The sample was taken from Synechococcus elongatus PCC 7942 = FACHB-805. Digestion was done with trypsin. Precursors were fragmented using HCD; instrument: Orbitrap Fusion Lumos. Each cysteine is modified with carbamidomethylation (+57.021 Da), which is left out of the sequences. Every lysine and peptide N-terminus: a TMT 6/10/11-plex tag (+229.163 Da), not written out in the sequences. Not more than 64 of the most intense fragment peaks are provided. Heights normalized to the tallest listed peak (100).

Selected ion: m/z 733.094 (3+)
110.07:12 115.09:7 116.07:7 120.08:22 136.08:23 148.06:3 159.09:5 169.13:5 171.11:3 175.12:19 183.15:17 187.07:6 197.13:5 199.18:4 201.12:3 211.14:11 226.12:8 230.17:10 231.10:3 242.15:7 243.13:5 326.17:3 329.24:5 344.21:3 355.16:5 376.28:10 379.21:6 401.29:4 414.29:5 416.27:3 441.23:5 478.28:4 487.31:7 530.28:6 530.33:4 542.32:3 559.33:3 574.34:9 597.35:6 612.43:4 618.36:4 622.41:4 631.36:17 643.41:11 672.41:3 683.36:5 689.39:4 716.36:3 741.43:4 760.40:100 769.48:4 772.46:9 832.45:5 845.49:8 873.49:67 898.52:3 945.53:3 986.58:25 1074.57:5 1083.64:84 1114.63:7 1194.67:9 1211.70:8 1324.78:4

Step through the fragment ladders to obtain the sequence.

From precursor m/z 733.094 and charge 3+, the neutral mass comes to 2196.260 Da.

y ions: C-terminus first, starting mass water plus a proton (19.018):
y1 175.12: +156.10 = R
y3 401.29: +226.17 = tentatively L/I + L/I
y4 530.33: +129.04 = E
y5 643.41: +113.08 = L/I
y6 772.46: +129.05 = E
y? 1083.64: +311.18 = an unassigned stretch
Final y -> MH+: 1113.63 = an unassigned stretch

b ladder from the N-terminus, baseline proton = 1.007:
b1 329.24: +328.23 = V with the terminal +229.16
b2 416.27: +87.03 = S
b3 487.31: +71.04 = A
b4 574.34: +87.03 = S
b5 631.36: +57.02 = G
b6 760.40: +129.04 = E
b7 873.49: +113.09 = L/I
b8 986.58: +113.09 = L/I
b9 1114.63: +128.05 = Q

Putting the steps together: VSASGELLQ[311.18 Da]ELE[226.17 Da]R. This is not a full sequence. L is written for L/I.

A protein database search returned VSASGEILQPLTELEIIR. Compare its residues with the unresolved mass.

Gap 311.18 -> PLT (311.185)
Gap 226.17 -> II (226.168)
Peptide mass: 2196.257 Da (calculated).

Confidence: firm, 99%
Peak labels: {"175.12": "y1", "183.15": "int. PL-28", "187.07": "int. GE", "211.14": "int. PL", "226.12": "int. QP", "230.17": "intact tag", "231.10": "int. TE", "242.15": "int. LQ", "243.13": "int. EI", "329.24": "b1", "401.29": "y3", "416.27": "b2", "441.23": "int. PLTE", "487.31": "b3", "530.33": "y4", "542.32": "y9^2+", "574.34": "b4", "597.35": "y10-18^2+", "631.36": "b5", "643.41": "y5", "683.36": "int. PLTELE", "760.40": "b6", "772.46": "y6", "845.49": "a7", "873.49": "b7", "986.58": "b8", "1083.64": "y9", "1114.63": "b9"}